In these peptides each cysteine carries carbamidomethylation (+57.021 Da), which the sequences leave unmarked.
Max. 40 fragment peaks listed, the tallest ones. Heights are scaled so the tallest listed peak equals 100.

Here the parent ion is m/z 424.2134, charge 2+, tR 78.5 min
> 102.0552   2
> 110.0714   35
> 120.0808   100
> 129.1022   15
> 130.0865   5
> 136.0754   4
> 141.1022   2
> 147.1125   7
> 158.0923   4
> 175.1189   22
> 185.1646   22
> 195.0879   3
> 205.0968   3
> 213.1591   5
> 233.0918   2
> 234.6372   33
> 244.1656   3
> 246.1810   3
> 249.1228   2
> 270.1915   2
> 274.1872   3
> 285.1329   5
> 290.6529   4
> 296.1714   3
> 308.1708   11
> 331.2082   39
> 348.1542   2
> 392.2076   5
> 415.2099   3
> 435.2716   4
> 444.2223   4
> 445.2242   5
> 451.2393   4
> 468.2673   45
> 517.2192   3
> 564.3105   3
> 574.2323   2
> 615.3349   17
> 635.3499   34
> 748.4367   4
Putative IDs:
* [+27.9949]-GFFHGVR	strong
Chemical formula: C40H54N12O9
Calculated monoisotopic mass: 846.4137 Da
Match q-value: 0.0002
From protein: Tricarboxylate transport protein, mitochondrial (Slc25a1, Q8JZU2)
Residues: 163-169
Taxon: Mus musculus
Order taken from the database: G1-F2
Fragment assignments:
y1: 175.1189
y2: 274.1872
y3: 331.2082
y4: 468.2673
y4^2: 234.6372
y5: 615.3349
y5^2: 308.1708
b2: 233.0918
b4: 517.2192
y1-NH3: 158.0923
y4-NH3: 451.2393
a2: 205.0968
parent-H2O^2: 415.2099
internal HG: 195.0879
internal FH: 285.1329
H immonium: 110.0714
F immonium: 120.0808

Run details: The sample is from Mus musculus. Proteins were subjected to digestion with trypsin.